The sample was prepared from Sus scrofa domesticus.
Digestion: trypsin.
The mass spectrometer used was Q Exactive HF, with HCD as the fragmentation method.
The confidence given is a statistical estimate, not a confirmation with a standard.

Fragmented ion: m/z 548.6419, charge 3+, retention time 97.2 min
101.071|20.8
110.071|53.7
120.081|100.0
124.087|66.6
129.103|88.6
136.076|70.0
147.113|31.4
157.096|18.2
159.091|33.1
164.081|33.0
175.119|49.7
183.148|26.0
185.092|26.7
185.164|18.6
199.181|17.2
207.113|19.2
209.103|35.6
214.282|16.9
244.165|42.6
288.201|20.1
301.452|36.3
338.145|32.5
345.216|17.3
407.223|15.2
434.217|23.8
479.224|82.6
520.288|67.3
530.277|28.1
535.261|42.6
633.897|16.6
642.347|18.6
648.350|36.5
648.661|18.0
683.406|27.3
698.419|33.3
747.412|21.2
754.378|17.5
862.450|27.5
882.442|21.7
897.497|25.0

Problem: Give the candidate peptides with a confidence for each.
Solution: KLVVENVDVLTQMR - confident

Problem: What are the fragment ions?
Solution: 175.119 y1 +R, 434.217 y3 +QM, 535.261 y4 +T, 648.350 y5 +L, 747.412 y6 +V, 862.450 y7 +D, 683.406 b6, 897.497 b8 +VD, 209.103 y3-NH3++, 101.071 Imm-Q

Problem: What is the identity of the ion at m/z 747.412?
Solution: Ion: y6. m/z: 747.412. Corresponds to the last 6 residues (VLTQMR), charge 1+.

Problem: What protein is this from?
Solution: Nck-associated protein 1 (NCKAP1, A0A8D1MVJ5), residues 876 to 889.

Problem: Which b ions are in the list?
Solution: b6 and b8.

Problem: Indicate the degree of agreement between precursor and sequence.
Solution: The deviation from the calculated m/z of 548.6432 is -2.3 ppm.